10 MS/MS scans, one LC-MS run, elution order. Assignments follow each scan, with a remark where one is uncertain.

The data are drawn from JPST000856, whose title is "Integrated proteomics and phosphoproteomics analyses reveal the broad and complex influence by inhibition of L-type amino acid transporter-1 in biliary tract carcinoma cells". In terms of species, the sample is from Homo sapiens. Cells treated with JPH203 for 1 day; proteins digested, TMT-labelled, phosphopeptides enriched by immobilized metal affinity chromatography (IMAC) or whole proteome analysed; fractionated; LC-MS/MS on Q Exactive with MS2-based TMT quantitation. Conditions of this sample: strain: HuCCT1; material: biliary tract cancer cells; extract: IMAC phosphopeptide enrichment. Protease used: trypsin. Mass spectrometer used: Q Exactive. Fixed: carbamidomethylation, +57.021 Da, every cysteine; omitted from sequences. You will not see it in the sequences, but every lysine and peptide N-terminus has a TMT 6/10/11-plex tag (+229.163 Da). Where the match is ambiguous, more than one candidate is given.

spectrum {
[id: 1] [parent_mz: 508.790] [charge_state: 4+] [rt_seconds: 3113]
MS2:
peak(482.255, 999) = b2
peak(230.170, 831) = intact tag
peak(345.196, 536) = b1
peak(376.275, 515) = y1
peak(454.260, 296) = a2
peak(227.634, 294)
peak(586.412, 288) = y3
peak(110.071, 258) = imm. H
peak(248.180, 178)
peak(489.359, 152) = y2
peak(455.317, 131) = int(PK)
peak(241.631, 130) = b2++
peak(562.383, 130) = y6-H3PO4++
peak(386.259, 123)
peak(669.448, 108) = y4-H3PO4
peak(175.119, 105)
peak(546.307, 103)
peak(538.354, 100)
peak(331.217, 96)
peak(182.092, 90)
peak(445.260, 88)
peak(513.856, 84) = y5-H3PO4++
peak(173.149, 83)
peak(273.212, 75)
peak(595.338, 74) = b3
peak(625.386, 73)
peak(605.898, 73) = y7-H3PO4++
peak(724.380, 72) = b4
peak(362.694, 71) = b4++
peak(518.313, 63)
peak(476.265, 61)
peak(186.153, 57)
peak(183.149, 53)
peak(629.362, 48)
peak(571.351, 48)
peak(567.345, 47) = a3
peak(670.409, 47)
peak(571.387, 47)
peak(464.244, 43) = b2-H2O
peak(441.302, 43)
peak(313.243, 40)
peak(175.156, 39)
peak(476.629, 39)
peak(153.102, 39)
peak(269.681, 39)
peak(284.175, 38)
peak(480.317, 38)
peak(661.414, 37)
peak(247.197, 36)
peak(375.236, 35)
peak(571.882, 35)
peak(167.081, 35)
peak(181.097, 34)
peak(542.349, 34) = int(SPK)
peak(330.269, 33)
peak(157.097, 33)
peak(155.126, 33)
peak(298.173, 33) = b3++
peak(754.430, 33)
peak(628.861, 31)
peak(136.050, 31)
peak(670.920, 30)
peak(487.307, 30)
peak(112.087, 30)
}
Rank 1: DHIESPKT[Phospho]PIK
P(correct): 0.90
Other possibilities: DHIES[Phospho]PKTPIK - 0.10
The doubt is over which residue is modified.
Calculated mass: 2031.1374 Da
Bond coverage: 7 of 10

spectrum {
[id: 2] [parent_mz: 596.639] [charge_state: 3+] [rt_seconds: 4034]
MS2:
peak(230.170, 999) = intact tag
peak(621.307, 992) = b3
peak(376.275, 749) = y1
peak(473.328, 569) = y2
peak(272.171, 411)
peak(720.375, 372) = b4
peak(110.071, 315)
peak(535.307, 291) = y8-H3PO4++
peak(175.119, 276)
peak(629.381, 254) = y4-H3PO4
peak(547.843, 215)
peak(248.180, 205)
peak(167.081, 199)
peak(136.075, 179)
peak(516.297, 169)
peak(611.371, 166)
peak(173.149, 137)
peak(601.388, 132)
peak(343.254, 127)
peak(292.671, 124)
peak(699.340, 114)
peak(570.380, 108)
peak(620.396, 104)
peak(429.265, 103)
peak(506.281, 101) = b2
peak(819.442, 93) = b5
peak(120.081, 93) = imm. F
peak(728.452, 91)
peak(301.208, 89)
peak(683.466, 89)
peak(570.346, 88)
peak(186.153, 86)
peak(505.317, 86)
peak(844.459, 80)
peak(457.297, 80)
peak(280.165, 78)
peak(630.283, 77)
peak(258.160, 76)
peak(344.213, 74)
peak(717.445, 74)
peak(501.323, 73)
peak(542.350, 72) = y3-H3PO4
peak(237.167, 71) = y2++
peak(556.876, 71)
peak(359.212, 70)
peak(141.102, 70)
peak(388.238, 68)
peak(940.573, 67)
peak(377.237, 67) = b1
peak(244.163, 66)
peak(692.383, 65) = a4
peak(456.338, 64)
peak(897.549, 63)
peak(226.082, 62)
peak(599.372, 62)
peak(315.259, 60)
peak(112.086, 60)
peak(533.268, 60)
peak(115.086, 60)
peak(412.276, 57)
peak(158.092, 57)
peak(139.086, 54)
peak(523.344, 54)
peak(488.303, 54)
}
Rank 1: FEDVVNQSS[Phospho]PK
P(correct): 0.90
Other possibilities: FEDVVNQS[Phospho]SPK - 0.05
The doubt is over which residue is modified.
Calculated mass: 1786.8908 Da
Bond coverage: 7 of 10

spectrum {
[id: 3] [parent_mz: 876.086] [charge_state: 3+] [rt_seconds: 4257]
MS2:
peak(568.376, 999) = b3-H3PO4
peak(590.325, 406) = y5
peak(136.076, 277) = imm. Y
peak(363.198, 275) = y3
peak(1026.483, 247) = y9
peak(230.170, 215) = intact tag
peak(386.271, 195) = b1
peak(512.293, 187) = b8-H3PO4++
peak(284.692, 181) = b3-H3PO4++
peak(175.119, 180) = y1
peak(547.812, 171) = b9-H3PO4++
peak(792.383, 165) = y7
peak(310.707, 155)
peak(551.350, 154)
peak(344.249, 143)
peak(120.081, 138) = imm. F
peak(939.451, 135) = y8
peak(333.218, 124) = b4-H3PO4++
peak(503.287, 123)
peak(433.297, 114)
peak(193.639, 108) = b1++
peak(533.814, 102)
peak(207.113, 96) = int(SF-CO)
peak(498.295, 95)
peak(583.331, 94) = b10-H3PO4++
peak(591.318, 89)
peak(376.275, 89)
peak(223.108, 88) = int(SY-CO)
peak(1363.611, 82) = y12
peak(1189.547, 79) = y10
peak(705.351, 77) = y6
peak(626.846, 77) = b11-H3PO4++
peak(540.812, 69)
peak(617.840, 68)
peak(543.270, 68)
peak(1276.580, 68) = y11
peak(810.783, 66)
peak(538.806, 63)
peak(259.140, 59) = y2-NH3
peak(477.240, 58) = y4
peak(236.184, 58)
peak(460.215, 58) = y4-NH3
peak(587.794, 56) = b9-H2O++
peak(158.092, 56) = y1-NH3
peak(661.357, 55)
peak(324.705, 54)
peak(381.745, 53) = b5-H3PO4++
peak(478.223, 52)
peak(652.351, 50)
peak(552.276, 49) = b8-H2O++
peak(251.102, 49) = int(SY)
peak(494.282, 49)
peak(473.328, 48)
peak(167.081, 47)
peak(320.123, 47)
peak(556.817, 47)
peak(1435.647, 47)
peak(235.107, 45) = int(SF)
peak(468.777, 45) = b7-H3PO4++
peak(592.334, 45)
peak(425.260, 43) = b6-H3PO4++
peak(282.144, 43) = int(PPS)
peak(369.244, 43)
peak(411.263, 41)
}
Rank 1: RLS[Phospho]PPSSSAASSYSFSDLNSTR
P(correct): 0.99
Calculated mass: 2625.2275 Da
Bond coverage: 12 of 21

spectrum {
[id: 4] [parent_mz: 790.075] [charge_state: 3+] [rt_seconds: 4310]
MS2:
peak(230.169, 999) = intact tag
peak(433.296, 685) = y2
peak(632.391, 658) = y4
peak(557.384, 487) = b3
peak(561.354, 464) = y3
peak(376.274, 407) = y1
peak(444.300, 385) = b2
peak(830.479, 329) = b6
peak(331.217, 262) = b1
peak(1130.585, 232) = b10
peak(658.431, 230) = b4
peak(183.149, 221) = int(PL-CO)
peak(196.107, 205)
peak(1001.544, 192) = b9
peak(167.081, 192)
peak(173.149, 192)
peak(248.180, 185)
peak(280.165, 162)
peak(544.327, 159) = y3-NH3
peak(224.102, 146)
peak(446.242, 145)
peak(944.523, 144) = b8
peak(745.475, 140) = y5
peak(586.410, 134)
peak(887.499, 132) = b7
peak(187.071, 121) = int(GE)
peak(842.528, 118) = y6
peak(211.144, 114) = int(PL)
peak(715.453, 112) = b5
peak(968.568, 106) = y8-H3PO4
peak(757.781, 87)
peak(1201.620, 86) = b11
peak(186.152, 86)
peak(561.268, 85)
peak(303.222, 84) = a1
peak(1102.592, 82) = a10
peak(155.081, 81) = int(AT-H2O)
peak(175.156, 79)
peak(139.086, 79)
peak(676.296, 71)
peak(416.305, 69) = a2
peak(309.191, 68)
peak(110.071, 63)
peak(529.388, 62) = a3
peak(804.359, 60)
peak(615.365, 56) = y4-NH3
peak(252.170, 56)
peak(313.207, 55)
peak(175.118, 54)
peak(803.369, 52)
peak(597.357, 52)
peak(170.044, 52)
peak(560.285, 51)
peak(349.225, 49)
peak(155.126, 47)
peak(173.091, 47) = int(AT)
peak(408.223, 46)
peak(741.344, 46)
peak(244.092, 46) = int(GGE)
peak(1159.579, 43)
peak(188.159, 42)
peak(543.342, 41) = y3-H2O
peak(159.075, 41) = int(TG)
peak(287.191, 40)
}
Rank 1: TLLTGDGGGEATGS[Phospho]PLAQGK
P(correct): 0.95
Calculated mass: 2367.2089 Da
Bond coverage: 17 of 19

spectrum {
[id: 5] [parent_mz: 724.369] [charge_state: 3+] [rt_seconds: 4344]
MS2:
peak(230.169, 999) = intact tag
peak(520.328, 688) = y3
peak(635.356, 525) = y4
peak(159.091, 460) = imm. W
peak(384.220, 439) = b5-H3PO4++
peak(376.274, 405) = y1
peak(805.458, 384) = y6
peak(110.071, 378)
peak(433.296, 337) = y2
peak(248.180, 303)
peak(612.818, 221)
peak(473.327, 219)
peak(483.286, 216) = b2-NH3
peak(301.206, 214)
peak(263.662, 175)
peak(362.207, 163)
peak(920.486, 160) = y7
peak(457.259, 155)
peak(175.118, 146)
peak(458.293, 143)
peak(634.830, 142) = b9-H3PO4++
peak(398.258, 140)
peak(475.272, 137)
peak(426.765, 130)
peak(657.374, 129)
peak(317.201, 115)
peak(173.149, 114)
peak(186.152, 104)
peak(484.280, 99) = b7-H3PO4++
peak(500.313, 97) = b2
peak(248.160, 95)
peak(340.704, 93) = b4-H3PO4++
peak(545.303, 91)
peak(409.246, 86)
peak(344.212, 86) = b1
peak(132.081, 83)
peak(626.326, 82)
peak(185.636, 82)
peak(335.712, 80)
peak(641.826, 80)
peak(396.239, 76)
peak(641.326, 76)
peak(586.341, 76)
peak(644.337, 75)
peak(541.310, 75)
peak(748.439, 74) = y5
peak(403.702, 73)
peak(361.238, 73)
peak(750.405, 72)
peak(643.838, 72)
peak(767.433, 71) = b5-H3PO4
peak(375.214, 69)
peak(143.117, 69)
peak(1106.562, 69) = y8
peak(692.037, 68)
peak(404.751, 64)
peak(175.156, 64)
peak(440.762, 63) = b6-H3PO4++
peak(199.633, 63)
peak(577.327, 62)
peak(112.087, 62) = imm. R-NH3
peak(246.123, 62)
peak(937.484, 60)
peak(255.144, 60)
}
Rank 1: NRPT[Phospho]SISWDGLDSGK
P(correct): 0.70
Other possibilities: NRPTS[Phospho]ISWDGLDSGK - 0.30
The doubt is over which residue is modified.

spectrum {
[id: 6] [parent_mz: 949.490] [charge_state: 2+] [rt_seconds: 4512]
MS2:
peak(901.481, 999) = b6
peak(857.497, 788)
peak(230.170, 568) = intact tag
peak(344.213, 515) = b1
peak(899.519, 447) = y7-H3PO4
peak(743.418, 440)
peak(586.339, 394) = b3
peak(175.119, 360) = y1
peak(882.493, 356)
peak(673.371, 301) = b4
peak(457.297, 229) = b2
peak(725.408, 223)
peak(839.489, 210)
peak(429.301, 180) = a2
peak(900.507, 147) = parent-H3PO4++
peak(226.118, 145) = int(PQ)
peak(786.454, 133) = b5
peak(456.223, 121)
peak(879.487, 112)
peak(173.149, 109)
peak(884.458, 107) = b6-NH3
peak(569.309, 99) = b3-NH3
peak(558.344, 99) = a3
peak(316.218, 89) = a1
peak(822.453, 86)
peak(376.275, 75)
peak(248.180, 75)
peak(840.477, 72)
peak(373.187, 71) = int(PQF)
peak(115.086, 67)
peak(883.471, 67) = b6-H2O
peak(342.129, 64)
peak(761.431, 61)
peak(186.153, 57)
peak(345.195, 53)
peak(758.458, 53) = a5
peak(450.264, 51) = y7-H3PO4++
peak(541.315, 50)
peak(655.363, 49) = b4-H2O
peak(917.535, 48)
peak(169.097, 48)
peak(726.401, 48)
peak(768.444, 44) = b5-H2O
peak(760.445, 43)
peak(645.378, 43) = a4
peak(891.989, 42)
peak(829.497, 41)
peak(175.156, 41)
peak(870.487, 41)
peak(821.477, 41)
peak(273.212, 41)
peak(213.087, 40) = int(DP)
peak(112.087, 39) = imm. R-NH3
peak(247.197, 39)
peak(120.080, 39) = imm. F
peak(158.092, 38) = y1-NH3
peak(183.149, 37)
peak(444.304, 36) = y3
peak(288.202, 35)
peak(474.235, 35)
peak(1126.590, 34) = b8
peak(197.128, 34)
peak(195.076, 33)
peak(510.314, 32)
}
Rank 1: NLESIDPQFT[Phospho]IRR
P(correct): 0.99
Calculated mass: 1896.9662 Da
Bond coverage: 9 of 12

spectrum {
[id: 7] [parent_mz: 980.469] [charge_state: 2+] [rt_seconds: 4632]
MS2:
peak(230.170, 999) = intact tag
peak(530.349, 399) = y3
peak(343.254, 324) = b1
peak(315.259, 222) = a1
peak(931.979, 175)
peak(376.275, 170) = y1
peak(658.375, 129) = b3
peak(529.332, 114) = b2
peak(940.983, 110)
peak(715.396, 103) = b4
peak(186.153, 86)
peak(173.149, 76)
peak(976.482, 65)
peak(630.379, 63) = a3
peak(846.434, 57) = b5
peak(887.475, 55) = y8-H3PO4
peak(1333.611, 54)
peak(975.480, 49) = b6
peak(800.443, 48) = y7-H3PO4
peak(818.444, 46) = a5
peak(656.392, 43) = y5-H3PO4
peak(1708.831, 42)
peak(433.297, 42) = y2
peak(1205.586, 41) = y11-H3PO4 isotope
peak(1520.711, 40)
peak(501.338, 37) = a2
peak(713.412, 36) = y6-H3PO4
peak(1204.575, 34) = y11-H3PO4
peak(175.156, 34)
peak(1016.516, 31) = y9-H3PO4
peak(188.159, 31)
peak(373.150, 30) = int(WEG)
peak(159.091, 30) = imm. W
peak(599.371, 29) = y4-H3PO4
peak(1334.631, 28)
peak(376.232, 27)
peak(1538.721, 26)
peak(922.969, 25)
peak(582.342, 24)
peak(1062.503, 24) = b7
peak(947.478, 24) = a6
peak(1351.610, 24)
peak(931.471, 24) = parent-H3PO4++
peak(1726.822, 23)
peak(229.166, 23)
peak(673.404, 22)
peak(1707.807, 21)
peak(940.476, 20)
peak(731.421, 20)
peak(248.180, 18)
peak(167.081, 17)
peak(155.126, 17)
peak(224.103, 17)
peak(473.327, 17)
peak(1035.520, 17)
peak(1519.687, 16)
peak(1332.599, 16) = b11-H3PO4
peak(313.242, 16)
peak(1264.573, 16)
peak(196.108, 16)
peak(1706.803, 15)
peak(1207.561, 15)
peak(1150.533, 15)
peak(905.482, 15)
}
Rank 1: IWEGMESSGGS[Phospho]PGK
P(correct): 0.90
Other possibilities: IWEGMESS[Phospho]GGSPGK - 0.10
The doubt is over which residue is modified.
Calculated mass: 1958.9215 Da
Bond coverage: 10 of 13

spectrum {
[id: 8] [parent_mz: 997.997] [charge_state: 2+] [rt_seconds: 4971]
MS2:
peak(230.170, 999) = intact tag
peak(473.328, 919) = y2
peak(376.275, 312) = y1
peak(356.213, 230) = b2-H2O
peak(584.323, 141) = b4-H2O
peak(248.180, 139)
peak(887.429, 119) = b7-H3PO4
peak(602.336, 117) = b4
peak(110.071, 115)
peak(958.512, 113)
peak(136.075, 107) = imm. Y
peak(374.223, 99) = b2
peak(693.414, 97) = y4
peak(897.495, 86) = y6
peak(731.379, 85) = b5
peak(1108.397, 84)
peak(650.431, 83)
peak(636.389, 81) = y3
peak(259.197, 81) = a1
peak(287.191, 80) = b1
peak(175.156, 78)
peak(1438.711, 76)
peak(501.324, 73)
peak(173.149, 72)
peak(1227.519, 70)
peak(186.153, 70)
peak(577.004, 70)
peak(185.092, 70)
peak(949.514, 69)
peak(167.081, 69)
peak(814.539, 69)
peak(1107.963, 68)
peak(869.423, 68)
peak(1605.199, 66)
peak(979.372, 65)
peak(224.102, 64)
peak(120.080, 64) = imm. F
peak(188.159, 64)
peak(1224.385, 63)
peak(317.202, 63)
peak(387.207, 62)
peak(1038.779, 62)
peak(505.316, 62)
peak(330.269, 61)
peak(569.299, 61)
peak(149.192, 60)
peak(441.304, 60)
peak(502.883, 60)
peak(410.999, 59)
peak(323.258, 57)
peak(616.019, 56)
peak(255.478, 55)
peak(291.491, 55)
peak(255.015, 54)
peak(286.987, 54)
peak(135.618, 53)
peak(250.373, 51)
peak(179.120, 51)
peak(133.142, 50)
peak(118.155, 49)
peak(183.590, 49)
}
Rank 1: GSLDES[Phospho]SLGFGYPK
P(correct): 0.65
Other possibilities: GSLDESS[Phospho]LGFGYPK - 0.30
The doubt is over which residue is modified.

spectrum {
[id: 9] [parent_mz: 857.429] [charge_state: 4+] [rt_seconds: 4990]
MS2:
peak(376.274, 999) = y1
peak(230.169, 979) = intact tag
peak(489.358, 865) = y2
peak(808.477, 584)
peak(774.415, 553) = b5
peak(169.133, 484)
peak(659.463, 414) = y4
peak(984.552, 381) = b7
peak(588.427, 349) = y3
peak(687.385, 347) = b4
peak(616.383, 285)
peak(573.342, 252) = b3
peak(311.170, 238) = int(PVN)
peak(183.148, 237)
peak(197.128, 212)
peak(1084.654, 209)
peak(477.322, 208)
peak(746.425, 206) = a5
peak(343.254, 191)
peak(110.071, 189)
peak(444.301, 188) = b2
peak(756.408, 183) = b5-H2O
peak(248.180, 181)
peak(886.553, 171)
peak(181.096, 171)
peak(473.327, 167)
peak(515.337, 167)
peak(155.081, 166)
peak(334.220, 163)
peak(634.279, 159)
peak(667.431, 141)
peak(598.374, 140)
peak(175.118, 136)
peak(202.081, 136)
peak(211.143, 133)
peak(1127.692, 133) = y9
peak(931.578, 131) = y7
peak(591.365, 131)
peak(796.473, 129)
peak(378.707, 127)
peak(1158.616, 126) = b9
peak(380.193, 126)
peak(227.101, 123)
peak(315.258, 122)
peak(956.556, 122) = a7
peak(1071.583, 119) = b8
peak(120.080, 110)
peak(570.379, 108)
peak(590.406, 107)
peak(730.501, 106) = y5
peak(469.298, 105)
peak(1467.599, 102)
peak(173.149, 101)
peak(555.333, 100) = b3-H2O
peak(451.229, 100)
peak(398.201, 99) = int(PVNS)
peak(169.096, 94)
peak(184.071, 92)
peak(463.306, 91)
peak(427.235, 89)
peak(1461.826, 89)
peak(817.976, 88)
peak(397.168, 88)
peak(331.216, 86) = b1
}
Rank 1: TLENSPISSCDTS[Phospho]DTEGPVPVNSAAVLK
P(correct): 0.40
Other possibilities: TLENSPISSCDT[Phospho]SDTEGPVPVNSAAVLK - 0.30; TLENSPISSCDTSDT[Phospho]EGPVPVNSAAVLK - 0.25
The doubt is over which residue is modified.

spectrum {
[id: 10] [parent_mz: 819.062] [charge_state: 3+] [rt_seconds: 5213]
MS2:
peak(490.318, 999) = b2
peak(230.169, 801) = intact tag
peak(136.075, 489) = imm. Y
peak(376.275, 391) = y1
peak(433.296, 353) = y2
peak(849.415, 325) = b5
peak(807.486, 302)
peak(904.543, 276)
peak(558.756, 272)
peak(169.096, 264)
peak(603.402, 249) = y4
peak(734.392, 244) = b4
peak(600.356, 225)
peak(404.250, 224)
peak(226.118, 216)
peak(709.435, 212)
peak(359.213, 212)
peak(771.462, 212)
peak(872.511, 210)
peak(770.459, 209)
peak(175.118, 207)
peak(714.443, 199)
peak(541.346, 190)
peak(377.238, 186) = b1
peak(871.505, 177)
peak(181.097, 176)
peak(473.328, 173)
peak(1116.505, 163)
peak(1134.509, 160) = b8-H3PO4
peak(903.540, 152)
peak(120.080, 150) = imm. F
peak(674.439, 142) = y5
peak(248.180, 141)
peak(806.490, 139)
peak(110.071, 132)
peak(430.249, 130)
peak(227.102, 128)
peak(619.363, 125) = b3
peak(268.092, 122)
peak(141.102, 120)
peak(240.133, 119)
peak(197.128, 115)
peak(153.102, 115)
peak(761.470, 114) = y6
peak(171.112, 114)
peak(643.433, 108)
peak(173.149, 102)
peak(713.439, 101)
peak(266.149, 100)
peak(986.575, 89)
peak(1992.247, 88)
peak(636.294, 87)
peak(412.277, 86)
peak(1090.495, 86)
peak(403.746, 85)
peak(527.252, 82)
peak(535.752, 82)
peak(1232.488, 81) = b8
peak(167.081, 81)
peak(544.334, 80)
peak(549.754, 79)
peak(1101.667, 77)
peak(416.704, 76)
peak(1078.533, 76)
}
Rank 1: FLEDDT[Phospho]SDPTYTSALGGK
P(correct): 0.50
Other possibilities: FLEDDTS[Phospho]DPTYTSALGGK - 0.45
The doubt is over which residue is modified.